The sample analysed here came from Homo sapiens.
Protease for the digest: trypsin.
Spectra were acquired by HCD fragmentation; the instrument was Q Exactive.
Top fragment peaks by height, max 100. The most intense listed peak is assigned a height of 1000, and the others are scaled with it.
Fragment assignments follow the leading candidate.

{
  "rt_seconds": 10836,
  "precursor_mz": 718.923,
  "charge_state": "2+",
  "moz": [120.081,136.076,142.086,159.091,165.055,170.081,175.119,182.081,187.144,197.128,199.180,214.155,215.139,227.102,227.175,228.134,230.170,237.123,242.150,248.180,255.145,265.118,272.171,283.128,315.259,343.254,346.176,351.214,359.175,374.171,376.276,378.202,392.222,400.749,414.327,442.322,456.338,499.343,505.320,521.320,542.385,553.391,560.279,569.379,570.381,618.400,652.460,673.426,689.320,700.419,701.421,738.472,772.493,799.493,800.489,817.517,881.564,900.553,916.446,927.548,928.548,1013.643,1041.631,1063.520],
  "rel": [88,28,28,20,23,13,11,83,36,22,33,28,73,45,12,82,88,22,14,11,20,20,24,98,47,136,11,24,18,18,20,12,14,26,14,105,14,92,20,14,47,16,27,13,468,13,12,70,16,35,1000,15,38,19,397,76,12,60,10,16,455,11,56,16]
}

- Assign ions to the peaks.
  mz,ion
136.08,immonium Y
182.08,y1
187.14,int(IT-CO)
197.13,int(IT-H2O)
199.18,int(II-CO)
214.16,int(QI-CO)
215.14,int(IT)
227.18,int(II)
228.13,int(VQ)
230.17,whole tag
242.15,int(QI)
265.12,y2-H2O
283.13,y2
315.26,a1
343.25,b1
359.18,int(MVQ)
378.20,y3-H2O
414.33,a2
442.32,b2
499.34,b3
542.39,a4
570.38,b4
673.43,a5
701.42,b5
772.49,a6
800.49,b6
900.55,a7
928.55,b7
1013.64,a8
1041.63,b8

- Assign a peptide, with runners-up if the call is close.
  #1 (tmt)-IVGAMVQIITY [confident, 99%]

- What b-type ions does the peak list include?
  b1, b2, b3, b4, b5, b6, b7 and b8.

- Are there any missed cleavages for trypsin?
  No missed cleavages.

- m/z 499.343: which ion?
  The peak at m/z 499.343 is b3: the first 3 residues (IVG), charge 1+.

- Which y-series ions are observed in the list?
  y1 and y2.